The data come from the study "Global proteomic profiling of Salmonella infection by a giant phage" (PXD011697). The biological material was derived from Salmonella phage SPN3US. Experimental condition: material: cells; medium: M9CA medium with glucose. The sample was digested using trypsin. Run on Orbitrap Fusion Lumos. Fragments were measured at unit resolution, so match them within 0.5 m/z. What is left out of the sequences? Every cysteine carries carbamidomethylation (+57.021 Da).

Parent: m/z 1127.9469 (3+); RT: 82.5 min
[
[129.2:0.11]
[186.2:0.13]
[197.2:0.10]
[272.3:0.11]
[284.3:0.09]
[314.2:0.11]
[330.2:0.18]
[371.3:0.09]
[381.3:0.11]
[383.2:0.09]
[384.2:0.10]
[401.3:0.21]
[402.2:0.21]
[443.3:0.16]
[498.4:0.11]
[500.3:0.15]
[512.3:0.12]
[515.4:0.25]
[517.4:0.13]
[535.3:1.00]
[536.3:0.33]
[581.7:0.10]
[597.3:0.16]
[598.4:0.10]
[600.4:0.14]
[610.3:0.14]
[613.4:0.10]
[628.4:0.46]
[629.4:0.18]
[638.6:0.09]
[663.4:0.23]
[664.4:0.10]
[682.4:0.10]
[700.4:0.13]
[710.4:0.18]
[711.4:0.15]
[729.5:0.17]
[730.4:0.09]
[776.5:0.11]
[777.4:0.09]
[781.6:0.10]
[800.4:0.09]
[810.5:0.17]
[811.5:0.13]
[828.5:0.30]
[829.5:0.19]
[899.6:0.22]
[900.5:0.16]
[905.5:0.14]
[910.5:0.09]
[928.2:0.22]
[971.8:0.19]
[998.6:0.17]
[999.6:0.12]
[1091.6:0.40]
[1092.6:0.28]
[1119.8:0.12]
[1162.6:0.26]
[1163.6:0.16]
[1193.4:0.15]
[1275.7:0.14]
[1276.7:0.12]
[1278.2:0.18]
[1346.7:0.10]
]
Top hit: GKTDLITVAVEPTDSPVIAQALAGEEIKPGPHK
Match probability: 0.50
Runners-up: GKTDLITVAVEPTDSPVIAQALAGEELKPGPHK 0.50
Mass alone cannot separate the I and L versions.
Observed mass: 3380.819 Da
Annotated peaks, taking the likeliest candidate:
[
[129.2:0.11] "n/a"
[186.2:0.13] "b2"
[197.2:0.10] "n/a"
[272.3:0.11] "n/a"
[284.3:0.09] "y2"
[314.2:0.11] "n/a"
[330.2:0.18] "n/a"
[371.3:0.09] "n/a"
[381.3:0.11] "y3"
[383.2:0.09] "n/a"
[384.2:0.10] "b4-H2O"
[401.3:0.21] "n/a"
[402.2:0.21] "n/a"
[443.3:0.16] "n/a"
[498.4:0.11] "n/a"
[500.3:0.15] "n/a"
[512.3:0.12] "n/a"
[515.4:0.25] "b5"
[517.4:0.13] "y5-H2O"
[535.3:1.00] "y5"
[536.3:0.33] "y5 isotope"
[581.7:0.10] "n/a"
[597.3:0.16] "n/a"
[598.4:0.10] "n/a"
[600.4:0.14] "a6"
[610.3:0.14] "b6-H2O"
[613.4:0.10] "n/a"
[628.4:0.46] "b6"
[629.4:0.18] "b6 isotope"
[638.6:0.09] "y12++"
[663.4:0.23] "y6"
[664.4:0.10] "y6 isotope"
[682.4:0.10] "n/a"
[700.4:0.13] "n/a"
[710.4:0.18] "n/a"
[711.4:0.15] "n/a"
[729.5:0.17] "b7"
[730.4:0.09] "b7 isotope"
[776.5:0.11] "y7"
[777.4:0.09] "n/a"
[781.6:0.10] "n/a"
[800.4:0.09] "n/a"
[810.5:0.17] "b8-H2O"
[811.5:0.13] "n/a"
[828.5:0.30] "b8"
[829.5:0.19] "b8 isotope"
[899.6:0.22] "b9"
[900.5:0.16] "b9 isotope"
[905.5:0.14] "y8"
[910.5:0.09] "n/a"
[928.2:0.22] "y18++"
[971.8:0.19] "y19++"
[998.6:0.17] "b10"
[999.6:0.12] "b10 isotope"
[1091.6:0.40] "y10"
[1092.6:0.28] "y10 isotope"
[1119.8:0.12] "n/a"
[1162.6:0.26] "y11"
[1163.6:0.16] "y11 isotope"
[1193.4:0.15] "n/a"
[1275.7:0.14] "y12"
[1276.7:0.12] "y12 isotope"
[1278.2:0.18] "y25++"
[1346.7:0.10] "y13"
]